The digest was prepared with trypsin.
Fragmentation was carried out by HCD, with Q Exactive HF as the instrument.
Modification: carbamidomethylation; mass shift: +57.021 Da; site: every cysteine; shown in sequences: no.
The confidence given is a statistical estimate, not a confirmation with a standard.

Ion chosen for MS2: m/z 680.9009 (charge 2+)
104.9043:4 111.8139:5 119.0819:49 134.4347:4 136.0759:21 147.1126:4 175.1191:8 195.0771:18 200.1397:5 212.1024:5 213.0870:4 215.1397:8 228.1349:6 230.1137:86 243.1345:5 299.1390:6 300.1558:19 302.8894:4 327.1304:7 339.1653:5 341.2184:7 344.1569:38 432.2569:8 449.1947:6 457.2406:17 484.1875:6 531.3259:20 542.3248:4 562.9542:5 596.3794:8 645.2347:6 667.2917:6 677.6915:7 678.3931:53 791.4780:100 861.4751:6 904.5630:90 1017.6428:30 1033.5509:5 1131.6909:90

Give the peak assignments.
175.12 (y1); 200.14 (internal NL-CO); 212.10 (b2-H2O); 213.09 (b2-NH3); 228.13 (internal NL); 230.11 (b2); 327.13 (b3-NH3); 341.22 (internal NLL); 344.16 (b3); 432.26 (y4); 457.24 (b4); 531.33 (y5); 678.39 (y6); 791.48 (y7); 904.56 (y8); 1017.64 (y9); 1131.69 (y10)

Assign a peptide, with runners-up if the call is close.
TQNLLLFVSGLR (confidence 0.99)

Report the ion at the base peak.
The annotation at m/z 791.4780 is y7, which stands for the last 7 residues (LFVSGLR), charge 1+.